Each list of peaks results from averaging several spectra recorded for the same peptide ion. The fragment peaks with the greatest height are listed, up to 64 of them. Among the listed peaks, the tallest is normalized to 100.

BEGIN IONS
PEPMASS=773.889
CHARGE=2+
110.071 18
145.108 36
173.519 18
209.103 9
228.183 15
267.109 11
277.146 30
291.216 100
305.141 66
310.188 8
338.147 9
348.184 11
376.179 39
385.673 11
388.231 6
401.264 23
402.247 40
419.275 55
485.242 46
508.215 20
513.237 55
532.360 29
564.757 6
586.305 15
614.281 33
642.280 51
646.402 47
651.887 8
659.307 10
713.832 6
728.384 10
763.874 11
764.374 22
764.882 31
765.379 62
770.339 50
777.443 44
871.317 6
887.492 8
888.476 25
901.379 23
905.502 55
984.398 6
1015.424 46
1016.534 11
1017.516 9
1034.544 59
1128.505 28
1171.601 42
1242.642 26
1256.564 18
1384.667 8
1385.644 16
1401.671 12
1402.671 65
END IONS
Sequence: (itraq4)-C(cam)AHEQMNIQK(itraq4)
Probability: 99%
Mods: an iTRAQ 4-plex tag on the N-terminus, carbamidomethylation on C1 and an iTRAQ 4-plex tag on K10
Theoretical neutral mass: 1545.7636 Da
Share of listed intensity explained: 85%
Assignments: 110.071 = Imm-H, 145.108 = tag ion, 209.103 = int(AH), 267.109 = int(HE), 277.146 = a1, 291.216 = y1, 305.141 = b1, 338.147 = int(AHE), 348.184 = a2, 376.179 = b2, 385.673 = b5++, 401.264 = y2-H2O, 402.247 = y2-NH3, 419.275 = y2, 485.242 = a3, 508.215 = b7++, 513.237 = b3, 532.360 = y3, 564.757 = b8++, 586.305 = y8++, 614.281 = a4, 642.280 = b4, 646.402 = y4, 764.882 = parent-H2O++, 765.379 = parent-NH3++, 770.339 = b5, 777.443 = y5, 888.476 = y6-NH3, 901.379 = b6, 905.502 = y6, 1015.424 = b7, 1016.534 = y7-H2O, 1017.516 = y7-NH3, 1034.544 = y7, 1128.505 = b8, 1171.601 = y8, 1242.642 = y9, 1256.564 = b9

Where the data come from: The origin of the sample is Plasmodium falciparum. Tandem mass spectra were obtained by HCD.